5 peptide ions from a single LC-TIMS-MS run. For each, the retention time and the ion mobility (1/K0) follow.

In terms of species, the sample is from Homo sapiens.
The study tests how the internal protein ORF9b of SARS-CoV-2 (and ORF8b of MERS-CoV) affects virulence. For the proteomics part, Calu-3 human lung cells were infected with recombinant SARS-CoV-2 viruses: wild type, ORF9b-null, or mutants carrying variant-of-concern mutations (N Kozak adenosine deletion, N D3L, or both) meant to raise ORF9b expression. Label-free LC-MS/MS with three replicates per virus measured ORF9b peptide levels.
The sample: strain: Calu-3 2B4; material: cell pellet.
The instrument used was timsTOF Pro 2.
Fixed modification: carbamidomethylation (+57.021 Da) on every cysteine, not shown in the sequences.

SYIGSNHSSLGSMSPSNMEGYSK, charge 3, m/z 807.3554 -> 1/K0 0.937, RT 30.7 min
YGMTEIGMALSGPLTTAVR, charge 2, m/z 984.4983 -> 1/K0 1.199, RT 49.2 min
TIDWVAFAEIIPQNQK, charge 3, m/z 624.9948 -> 1/K0 0.905, RT 51.9 min
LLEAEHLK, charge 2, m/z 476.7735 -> 1/K0 0.841, RT 19.0 min
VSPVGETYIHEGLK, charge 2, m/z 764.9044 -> 1/K0 1.075, RT 28.1 min